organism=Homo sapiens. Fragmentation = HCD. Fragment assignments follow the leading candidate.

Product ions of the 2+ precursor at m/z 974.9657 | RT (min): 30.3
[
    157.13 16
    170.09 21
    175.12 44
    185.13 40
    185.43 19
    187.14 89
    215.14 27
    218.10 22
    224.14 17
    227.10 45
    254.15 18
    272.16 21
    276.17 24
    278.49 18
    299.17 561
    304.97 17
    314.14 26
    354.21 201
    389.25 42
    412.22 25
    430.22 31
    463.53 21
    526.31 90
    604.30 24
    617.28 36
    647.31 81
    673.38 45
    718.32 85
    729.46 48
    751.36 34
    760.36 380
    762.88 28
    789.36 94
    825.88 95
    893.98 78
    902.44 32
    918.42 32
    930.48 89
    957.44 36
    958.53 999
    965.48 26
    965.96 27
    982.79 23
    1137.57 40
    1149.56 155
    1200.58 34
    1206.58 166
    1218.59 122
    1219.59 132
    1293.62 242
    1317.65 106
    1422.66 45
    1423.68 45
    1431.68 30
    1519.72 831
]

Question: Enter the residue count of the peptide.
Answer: The peptide is 17 residues long.

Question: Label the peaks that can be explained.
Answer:
| m/z | ion |
|---|---|
| 175.12 | y(1) |
| 276.17 | y(2) |
| 389.25 | y(3) |
| 526.31 | y(4) |
| 673.38 | y(5) |
| 965.48 | y(7) |
| 1149.56 | y(9) |
| 1206.58 | y(10) |
| 1293.62 | y(11) |
| 647.31 | y(11)++ |
| 1422.66 | y(12) |
| 1519.72 | y(13) |
| 760.36 | y(13)++ |
| 825.88 | y(14)++ |
| 918.42 | y(16)++ |
| 185.13 | b(2) |
| 299.17 | b(3) |
| 430.22 | b(4) |
| 751.36 | y(13)-H2O++ |
| 157.13 | a(2) |
| 965.96 | precursor-H2O++ |
| 187.14 | int LT-CO |
| 215.14 | int LT |
| 227.10 | int PE |
| 314.14 | int PES |

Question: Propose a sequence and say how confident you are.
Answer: IANMPESGPSYEFHLTR
How sure: 99%

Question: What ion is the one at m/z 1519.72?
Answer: The ion at m/z 1519.72 is y(13), corresponding to the last 13 residues (PESGPSYEFHLTR), charge 1+.

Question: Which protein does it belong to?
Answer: ERO1-like protein alpha (ERO1A, Q96HE7), residues 421 to 437.

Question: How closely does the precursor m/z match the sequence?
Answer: The m/z should be 974.9647 in theory, so the error is +1.0 ppm.

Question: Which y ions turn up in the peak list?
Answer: y1, y2, y3, y4, y5, y7, y9, y10, y11, y12, y13, y14 and y16.